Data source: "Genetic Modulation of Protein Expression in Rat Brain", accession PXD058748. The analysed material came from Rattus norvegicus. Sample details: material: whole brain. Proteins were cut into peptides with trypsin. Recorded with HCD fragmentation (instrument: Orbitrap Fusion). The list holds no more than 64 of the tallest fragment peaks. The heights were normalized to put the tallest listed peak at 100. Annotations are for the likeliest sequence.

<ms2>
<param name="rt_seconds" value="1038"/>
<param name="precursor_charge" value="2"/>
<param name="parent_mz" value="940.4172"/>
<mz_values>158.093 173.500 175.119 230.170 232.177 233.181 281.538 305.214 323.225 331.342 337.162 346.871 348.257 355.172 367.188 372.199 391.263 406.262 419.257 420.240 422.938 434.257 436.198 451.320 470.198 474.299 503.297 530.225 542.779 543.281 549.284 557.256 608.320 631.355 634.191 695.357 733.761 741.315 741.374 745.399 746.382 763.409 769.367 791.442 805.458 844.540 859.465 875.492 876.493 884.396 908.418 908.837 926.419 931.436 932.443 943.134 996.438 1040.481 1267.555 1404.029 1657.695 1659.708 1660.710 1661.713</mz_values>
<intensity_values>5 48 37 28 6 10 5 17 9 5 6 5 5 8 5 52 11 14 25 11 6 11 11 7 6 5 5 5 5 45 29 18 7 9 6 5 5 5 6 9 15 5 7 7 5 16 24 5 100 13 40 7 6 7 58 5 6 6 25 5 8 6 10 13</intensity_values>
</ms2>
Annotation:
175.119  y1 +R
436.198  y3 +NM(+15.99)
996.438  y9
434.257  b1 +(+304.21)-E
549.284  b2 +D
769.367  b4 +GY
884.396  b5 +D
1040.481  b7 +GV
158.093  y1-NH3
372.199  y3-CH4SO
932.443  y9-CH4SO
1267.555  y12-CH4SO
406.262  a1
741.374  a4
908.418  p-CH4SO++
305.214  intact tag
Best hit: (+304.21)-EDGYDGVTSTDNM(+15.99)R, very high, 99%
Mods: a TMTpro tag on the N-terminus and oxidation on M13 | Formula: C69[13C]7H119N19[15N]2O32S | Calculated monoisotopic mass: 1878.8226 Da | Precursor error: -1.5 ppm | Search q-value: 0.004 | Organism: Rattus norvegicus | Observed mass: 1878.820 Da | Residues the ladder does not order: G3-Y4, G6-V7, T8-D11, N12-M13